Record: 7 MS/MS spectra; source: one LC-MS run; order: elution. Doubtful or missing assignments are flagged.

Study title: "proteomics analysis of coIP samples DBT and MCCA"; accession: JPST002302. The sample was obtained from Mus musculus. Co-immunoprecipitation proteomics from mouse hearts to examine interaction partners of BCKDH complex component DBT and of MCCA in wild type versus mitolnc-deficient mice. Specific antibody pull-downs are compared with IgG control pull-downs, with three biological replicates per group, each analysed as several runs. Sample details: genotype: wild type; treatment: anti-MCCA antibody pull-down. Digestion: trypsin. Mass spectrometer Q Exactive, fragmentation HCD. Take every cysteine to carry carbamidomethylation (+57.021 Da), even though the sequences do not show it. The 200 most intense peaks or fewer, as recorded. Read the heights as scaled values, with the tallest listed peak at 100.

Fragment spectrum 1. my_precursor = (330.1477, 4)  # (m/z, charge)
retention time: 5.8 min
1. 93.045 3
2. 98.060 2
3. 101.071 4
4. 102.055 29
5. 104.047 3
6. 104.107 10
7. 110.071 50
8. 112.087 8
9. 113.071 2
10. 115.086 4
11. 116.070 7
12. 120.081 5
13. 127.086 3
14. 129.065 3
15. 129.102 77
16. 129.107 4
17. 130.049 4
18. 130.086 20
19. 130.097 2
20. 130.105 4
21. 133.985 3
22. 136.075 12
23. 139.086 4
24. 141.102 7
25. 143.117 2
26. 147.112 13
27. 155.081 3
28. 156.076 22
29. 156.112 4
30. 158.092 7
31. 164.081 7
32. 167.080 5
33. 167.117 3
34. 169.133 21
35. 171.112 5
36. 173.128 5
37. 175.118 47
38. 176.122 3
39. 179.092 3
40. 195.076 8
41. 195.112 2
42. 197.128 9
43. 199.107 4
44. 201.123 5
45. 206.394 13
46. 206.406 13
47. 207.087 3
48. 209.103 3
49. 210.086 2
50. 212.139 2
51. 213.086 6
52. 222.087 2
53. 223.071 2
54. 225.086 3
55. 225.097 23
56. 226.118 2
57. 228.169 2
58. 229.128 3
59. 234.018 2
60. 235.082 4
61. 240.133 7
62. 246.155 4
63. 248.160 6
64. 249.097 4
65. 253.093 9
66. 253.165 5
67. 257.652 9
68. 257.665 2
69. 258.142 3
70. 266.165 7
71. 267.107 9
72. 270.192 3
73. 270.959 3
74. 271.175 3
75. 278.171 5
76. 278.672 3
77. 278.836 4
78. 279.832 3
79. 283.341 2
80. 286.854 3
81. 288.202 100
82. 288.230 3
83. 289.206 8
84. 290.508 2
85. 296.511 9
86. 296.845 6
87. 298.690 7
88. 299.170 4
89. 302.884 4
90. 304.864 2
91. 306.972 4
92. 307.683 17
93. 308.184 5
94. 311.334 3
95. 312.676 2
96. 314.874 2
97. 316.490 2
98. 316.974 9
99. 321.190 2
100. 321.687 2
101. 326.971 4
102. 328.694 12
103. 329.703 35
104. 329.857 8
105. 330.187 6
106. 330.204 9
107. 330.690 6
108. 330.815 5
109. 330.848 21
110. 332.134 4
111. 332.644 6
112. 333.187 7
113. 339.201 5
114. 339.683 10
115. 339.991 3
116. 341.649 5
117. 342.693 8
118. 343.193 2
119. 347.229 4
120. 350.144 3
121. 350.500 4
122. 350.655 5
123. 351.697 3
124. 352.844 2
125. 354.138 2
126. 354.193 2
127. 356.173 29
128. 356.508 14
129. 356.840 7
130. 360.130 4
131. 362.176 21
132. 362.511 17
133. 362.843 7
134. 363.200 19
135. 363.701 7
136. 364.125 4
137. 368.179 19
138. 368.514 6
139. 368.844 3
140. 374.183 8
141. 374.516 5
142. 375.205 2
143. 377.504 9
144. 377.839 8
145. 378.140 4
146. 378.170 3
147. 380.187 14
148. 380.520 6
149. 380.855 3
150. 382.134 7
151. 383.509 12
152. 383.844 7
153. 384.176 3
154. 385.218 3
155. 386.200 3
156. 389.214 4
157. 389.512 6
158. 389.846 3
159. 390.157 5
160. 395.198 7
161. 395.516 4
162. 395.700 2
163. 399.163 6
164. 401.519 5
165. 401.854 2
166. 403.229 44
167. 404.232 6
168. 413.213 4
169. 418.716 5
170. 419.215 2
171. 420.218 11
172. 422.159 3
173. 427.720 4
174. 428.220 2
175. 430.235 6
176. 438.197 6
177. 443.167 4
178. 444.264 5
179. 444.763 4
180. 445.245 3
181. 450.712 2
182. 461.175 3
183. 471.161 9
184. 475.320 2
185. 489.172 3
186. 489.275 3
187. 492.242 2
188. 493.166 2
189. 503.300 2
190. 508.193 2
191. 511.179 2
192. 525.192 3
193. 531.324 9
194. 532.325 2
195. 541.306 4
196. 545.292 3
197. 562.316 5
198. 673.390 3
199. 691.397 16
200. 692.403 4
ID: N[Deamidated]HEEEM[Oxidation]KDLR
Confidence in the match: confident, 98%
Interpreted peaks:
y1 175.12
y2 288.20
y3 403.23
y4 531.32
y4++ 266.17
y5++ 339.68
y9+++ 401.52
b2 253.09
b3 382.13
b4 511.18
y1-NH3 158.09
y2-H2O 270.19
y2-NH3 271.18
y3-H2O 385.22
y3-NH3 386.20
y4-NH3++ 257.65
y5-CH4SO++ 307.68
y6-H2O++ 395.20
b2-H2O 235.08
b3-H2O 364.13
b4-H2O 493.17
a2 225.10
a3 354.14
int HEEE 525.19
Imm-E 102.06
Imm-H 110.07
Imm-R-NH3 112.09
y1 iso1 176.12
y2 iso1 289.21
y5-CH4SO++ iso1 308.18
y6-H2O++ iso1 395.70
y9+++ iso1 401.85
y3 iso1 404.23
y4 iso1 532.33

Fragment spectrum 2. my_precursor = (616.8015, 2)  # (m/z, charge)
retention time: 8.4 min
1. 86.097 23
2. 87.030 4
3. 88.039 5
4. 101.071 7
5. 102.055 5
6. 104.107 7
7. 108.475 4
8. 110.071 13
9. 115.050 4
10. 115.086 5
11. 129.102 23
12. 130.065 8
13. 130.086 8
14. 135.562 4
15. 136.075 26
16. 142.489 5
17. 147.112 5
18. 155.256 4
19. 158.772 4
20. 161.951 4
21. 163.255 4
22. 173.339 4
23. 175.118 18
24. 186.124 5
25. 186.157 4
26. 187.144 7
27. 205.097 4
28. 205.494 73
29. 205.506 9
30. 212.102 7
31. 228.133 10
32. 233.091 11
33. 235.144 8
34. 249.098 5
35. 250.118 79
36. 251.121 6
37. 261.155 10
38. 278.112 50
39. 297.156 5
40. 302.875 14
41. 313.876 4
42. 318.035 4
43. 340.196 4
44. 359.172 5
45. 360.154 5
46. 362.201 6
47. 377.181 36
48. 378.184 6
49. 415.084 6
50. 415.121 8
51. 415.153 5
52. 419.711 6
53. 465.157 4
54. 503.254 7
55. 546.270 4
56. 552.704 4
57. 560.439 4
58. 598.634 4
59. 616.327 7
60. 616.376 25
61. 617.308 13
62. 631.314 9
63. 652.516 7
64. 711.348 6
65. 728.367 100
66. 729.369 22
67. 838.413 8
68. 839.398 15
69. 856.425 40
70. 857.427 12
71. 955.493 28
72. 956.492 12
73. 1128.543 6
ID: NYVQPQAQQ[Deamidated]R
Confidence in the match: tentative, 60%
Alternative assignments: NYVQPQAQ[Deamidated]QR, doubtful, 35%
Interpreted peaks, assuming the first:
y1 175.12
y4 503.25
y5 631.31
y6 728.37
y7 856.43
y8 955.49
b2 278.11
b3 377.18
y7-NH3 839.40
b3-H2O 359.17
b3-NH3 360.15
a2 250.12
int VQ 228.13
int PQA 297.16
Imm-Q 101.07
Imm-Y 136.08
a2 iso1 251.12
b3 iso1 378.18
y6 iso1 729.37
y7 iso1 857.43
y8 iso1 956.49

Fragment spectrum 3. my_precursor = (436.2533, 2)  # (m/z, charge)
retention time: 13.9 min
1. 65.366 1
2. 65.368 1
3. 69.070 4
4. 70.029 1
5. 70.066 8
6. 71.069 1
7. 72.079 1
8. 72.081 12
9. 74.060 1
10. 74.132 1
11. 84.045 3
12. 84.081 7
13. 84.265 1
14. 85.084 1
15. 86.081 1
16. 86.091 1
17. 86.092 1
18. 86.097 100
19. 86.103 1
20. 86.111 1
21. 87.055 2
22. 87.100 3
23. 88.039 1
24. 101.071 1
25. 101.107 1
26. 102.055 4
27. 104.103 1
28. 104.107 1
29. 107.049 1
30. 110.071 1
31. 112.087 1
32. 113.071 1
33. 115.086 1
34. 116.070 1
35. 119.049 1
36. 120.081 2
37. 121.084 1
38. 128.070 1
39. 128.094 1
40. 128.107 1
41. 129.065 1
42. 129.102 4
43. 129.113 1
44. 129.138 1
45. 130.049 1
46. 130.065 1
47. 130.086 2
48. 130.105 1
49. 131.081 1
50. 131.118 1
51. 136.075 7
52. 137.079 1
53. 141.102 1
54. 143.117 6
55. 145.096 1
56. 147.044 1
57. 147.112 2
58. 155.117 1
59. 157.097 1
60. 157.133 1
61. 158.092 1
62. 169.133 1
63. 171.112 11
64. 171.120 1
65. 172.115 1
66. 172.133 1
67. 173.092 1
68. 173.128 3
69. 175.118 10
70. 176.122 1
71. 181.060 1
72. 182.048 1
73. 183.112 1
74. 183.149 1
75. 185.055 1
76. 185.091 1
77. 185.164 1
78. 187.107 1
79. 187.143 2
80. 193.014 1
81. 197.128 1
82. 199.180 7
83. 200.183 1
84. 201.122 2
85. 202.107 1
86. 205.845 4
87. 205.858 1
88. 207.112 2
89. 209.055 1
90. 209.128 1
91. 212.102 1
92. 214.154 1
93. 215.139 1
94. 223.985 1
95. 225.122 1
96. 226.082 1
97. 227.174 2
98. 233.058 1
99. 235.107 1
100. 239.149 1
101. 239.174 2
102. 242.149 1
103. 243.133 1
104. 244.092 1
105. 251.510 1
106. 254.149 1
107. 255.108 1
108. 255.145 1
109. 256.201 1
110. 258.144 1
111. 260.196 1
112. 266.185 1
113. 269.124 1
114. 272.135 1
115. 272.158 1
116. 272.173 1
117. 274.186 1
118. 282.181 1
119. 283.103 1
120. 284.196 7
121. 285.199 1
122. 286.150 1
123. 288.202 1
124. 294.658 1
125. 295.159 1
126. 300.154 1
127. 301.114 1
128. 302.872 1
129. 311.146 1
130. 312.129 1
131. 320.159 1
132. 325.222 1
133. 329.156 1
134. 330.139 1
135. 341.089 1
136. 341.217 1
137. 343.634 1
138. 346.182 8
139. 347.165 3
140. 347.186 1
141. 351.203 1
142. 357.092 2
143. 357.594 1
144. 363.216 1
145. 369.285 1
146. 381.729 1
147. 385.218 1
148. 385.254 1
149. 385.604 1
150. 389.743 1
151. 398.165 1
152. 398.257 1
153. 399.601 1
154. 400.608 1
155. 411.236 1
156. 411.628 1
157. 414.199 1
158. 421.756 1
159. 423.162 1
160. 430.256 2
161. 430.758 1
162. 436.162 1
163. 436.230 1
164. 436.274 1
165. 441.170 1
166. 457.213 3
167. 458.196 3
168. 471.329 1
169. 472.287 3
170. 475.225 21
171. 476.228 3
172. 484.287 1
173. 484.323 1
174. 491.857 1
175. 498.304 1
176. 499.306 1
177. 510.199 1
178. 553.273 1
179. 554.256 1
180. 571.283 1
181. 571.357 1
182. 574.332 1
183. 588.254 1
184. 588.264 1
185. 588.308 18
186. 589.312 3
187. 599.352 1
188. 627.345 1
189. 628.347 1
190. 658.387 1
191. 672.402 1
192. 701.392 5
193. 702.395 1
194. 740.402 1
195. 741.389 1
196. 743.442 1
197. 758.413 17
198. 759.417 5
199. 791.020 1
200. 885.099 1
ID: IGLIQ[Deamidated]GNR
Confidence in the match: tentative, 60%
Alternative assignments: IGLIQGN[Deamidated]R, tentative, 40%
Interpreted peaks, assuming the first:
y1 175.12
y3 346.18
y4 475.23
y5 588.31
y5++ 294.66
y6 701.39
y6++ 351.20
y7 758.41
b2 171.11
b3 284.20
y1-NH3 158.09
y2-NH3 272.14
y3-NH3 329.16
y4-H2O 457.21
y4-NH3 458.20
y5-NH3 571.28
y7-NH3 741.39
b3-H2O 266.19
a2 143.12
a3 256.20
int LI-CO 199.18
int IQ[Deamidated]-CO 215.14
int LI 227.17
int IQ[Deamidated] 243.13
int IQ[Deamidated]G 300.15
int Q[Deamidated]GN 301.11
int IQ[Deamidated]GN 414.20
Imm-L/I 86.10
Imm-N 87.06
Imm-R-NH3 112.09
Imm-R 129.11
b2 iso1 172.12
y1 iso1 176.12
int LI-CO iso1 200.18
b3 iso1 285.20
y5++ iso1 295.16
y3 iso1 347.19
y4 iso1 476.23
y5 iso1 589.31
y6 iso1 702.40
y7 iso1 759.42

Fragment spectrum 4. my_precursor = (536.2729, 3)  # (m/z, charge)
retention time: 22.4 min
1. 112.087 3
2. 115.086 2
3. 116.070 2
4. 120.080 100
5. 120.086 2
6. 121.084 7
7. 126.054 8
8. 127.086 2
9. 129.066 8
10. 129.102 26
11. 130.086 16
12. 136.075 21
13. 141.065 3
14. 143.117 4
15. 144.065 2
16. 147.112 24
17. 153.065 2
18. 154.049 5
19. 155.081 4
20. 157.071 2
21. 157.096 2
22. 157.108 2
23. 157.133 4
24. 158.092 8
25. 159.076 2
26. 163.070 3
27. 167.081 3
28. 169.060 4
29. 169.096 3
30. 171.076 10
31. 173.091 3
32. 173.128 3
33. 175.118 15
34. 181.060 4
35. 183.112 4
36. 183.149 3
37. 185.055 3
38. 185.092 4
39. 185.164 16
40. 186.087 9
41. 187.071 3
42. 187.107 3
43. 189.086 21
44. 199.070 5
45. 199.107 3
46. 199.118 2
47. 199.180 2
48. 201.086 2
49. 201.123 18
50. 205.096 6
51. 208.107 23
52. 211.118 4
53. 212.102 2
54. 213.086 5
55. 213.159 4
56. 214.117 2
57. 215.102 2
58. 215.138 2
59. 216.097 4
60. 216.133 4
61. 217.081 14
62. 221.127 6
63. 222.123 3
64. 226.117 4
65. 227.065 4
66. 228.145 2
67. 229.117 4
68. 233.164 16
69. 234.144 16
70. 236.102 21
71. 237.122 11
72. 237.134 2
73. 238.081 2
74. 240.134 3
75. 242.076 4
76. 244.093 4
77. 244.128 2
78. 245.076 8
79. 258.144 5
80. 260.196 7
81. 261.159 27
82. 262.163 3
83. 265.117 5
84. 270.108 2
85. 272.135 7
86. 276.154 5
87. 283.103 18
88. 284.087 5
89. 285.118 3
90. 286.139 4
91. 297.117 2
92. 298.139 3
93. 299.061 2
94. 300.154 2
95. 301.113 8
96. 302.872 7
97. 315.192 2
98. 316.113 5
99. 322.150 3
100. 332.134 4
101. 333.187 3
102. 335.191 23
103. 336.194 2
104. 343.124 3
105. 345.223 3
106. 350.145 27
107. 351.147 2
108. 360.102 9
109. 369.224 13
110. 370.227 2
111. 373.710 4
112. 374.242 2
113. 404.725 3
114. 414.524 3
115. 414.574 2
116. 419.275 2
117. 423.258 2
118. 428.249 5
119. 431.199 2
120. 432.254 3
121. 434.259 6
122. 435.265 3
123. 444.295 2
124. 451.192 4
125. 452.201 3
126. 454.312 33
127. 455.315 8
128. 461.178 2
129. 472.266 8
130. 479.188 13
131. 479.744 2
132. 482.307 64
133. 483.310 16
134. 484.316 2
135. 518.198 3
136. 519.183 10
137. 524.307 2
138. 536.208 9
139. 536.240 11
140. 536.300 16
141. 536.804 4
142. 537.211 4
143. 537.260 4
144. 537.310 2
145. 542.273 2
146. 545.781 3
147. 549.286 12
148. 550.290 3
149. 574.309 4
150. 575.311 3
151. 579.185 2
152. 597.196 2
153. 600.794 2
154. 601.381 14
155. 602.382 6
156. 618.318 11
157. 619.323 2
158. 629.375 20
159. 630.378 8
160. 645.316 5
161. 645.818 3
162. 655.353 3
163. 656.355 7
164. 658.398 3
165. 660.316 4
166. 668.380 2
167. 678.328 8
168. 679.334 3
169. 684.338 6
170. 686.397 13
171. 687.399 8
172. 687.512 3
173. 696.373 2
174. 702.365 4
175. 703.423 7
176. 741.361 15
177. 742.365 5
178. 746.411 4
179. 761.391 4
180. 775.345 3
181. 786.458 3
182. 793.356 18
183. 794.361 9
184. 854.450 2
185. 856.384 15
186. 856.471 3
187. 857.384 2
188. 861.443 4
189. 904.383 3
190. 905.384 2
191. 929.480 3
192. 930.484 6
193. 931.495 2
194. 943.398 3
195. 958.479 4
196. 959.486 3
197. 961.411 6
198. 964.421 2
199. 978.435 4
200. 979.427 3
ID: [Acetyl]-RIGIFGQDEDVTSK
Confidence in the match: fairly confident, 85%
Interpreted peaks:
y1 147.11
y2 234.14
y3 335.19
y4 434.26
y5 549.29
y6 678.33
y7 793.36
y9 978.44
b1 199.12
b3 369.22
b4 482.31
b5 629.38
b5++ 315.19
b6 686.40
b8 929.48
y1-H2O 129.10
y1-NH3 130.09
y2-H2O 216.13
y6-H2O 660.32
y7-H2O 775.35
y8-NH3 904.38
y8-H2O++ 452.20
y9-NH3 961.41
b6-H2O 668.38
a4 454.31
a5 601.38
a6 658.40
int GQD 301.11
int DED 360.10
Imm-R-NH3 112.09
Imm-F 120.08
Imm-F iso1 121.08
y3 iso1 336.19
b3 iso1 370.23
y4 iso1 435.27
a4 iso1 455.32
b4 iso1 483.31
b4 iso2 484.32
y5 iso1 550.29
a5 iso1 602.38
b5 iso1 630.38
y6 iso1 679.33
b6 iso1 687.40
y7 iso1 794.36
y8-NH3 iso1 905.38

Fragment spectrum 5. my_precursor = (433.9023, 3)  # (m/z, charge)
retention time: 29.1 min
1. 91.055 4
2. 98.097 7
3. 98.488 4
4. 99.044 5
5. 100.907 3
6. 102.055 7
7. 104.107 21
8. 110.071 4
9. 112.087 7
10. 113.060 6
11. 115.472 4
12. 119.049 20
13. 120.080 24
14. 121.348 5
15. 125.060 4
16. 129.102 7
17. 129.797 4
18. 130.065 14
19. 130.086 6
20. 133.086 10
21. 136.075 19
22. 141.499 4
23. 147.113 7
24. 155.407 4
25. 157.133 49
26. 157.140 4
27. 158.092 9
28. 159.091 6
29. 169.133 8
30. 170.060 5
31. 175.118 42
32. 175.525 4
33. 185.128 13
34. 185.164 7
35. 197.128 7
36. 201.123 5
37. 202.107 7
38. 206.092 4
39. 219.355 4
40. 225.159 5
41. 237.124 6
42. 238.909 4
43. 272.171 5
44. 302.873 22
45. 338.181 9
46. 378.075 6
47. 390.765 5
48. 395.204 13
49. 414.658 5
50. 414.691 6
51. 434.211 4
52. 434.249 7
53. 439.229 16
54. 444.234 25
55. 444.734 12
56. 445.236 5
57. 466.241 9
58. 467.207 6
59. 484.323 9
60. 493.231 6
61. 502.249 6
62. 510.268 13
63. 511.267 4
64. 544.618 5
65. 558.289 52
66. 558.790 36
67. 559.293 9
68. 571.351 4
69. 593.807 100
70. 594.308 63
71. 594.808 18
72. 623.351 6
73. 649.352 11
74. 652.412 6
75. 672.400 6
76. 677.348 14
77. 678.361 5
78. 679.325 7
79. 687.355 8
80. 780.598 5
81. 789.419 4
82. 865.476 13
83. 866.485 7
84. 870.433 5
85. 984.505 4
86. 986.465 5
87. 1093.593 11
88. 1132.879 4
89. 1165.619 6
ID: LALDLEIATYR with a sodium ion in place of a proton (+21.982 Da) (unlocalised)
Confidence in the match: leaning, 75%
Alternative assignments: LALDIEIATYR and a sodium ion in place of a proton (+21.982 Da), position not fixed by the fragments, doubtful, 15%
Interpreted peaks, assuming the first:
y1 175.12
y2 338.18
y3 439.23
y4 510.27
y5 623.35
y7++ 444.23
y9++ 558.29
y10++ 593.81
b2 185.13
b6 677.35
y1-NH3 158.09
y7-NH3 870.43
a2 157.13
a6 649.35
Imm-R-NH3 112.09
Imm-Y 136.08
y7++ iso1 444.73
y7++ iso2 445.24
y4 iso1 511.27
y9++ iso1 558.79
y9++ iso2 559.29
y10++ iso1 594.31
y10++ iso2 594.81

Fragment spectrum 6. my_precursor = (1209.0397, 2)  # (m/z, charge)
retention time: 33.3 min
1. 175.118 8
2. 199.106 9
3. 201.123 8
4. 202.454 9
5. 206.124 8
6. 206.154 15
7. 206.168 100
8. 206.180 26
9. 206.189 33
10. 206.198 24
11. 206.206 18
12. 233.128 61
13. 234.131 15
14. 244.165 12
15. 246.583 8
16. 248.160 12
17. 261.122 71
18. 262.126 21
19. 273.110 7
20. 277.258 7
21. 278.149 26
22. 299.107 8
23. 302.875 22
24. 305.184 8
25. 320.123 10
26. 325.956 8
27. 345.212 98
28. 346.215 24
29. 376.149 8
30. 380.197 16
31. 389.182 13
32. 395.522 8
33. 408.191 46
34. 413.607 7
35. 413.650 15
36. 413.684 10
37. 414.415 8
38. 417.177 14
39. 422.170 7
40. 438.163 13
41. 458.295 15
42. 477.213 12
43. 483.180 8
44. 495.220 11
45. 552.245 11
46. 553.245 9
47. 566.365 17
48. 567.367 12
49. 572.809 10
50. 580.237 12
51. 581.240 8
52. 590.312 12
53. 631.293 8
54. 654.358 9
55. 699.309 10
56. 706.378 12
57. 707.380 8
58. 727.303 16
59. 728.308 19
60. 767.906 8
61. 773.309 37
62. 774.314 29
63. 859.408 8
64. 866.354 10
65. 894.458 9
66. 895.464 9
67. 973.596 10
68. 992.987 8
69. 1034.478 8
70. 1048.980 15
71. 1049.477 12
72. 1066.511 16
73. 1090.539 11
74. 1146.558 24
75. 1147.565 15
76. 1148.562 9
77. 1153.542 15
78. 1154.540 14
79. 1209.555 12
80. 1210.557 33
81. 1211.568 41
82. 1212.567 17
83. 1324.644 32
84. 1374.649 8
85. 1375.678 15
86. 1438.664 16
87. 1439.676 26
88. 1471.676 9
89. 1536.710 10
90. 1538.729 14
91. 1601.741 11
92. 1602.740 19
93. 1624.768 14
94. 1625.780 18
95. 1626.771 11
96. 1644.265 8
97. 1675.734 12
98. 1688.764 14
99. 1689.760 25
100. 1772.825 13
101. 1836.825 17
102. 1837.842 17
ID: N[Deamidated]GFPYFSYDLGSGDTSTM[Oxidation]IPTK selected as M+2
Confidence in the match: fairly confident, 90%
Interpreted peaks:
y2 248.16
y3 345.21
y4 458.30
y6 706.38
y8 894.46
y10 1066.51
y11 1153.54
y14 1438.66
y15 1601.74
y16 1688.76
b3 320.12
b4 417.18
b5 580.24
b6 727.30
y12-CH4SO 1146.56
y16-CH4SO 1624.77
a4 389.18
a5 552.25
a6 699.31
y3 iso1 346.22
a5 iso1 553.25
b5 iso1 581.24
y6 iso1 707.38
b6 iso1 728.31
y8 iso1 895.46
y12-CH4SO iso1 1147.57
y12-CH4SO iso2 1148.56
y11 iso1 1154.54
y14 iso1 1439.68
y15 iso1 1602.74
y16-CH4SO iso1 1625.78
y16-CH4SO iso2 1626.77
y16 iso1 1689.76

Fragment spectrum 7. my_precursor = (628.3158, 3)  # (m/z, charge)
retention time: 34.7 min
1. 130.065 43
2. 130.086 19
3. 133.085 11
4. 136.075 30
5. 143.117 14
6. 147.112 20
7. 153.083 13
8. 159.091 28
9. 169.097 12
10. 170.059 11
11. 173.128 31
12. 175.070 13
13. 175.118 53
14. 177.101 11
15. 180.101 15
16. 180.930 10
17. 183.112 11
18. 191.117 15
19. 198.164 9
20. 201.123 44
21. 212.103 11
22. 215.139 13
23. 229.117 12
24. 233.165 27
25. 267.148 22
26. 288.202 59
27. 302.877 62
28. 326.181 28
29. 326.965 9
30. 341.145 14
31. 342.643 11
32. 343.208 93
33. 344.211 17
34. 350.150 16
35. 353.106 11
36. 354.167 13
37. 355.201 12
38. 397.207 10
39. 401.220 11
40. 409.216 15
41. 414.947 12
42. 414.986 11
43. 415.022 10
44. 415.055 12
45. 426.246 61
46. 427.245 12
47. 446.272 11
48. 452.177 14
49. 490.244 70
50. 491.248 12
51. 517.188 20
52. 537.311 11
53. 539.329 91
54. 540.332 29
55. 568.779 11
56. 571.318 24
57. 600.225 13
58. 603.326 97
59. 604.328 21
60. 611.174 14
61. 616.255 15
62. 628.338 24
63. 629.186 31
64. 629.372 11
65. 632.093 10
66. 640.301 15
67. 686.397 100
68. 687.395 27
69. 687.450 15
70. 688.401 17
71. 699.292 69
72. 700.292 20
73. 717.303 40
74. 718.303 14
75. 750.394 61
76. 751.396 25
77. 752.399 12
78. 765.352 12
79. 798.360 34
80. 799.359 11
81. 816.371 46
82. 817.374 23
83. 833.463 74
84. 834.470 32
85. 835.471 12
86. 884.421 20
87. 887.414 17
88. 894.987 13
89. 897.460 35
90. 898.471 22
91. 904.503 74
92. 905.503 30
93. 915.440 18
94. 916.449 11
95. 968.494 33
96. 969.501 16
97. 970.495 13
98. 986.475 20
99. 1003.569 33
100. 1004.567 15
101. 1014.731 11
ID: VN[Deamidated]GSEQTVVAFFIM[Oxidation]PAR
Confidence in the match: confident, 98%
Interpreted peaks:
y1 175.12
y3 343.21
y4 490.24
y5 603.33
y6 750.39
y7 897.46
y8 968.49
b6 616.26
b7 717.30
b8 816.37
b9 915.44
b10 986.48
y3-NH3 326.18
y4-CH4SO 426.25
y5-CH4SO 539.33
y6-CH4SO 686.40
y7-CH4SO 833.46
y8-CH4SO 904.50
y9-CH4SO 1003.57
b4-H2O 341.15
b7-H2O 699.29
b8-H2O 798.36
y3 iso1 344.21
y4 iso1 491.25
y5-CH4SO iso1 540.33
y5 iso1 604.33
y6-CH4SO iso1 687.40
y6-CH4SO iso2 688.40
b7-H2O iso1 700.29
b7 iso1 718.30
y6 iso1 751.40
y6 iso2 752.40
b8-H2O iso1 799.36
b8 iso1 817.37
y7-CH4SO iso1 834.47
y7-CH4SO iso2 835.47
y7 iso1 898.47
y8-CH4SO iso1 905.50
b9 iso1 916.45
y8 iso1 969.50
y9-CH4SO iso1 1004.57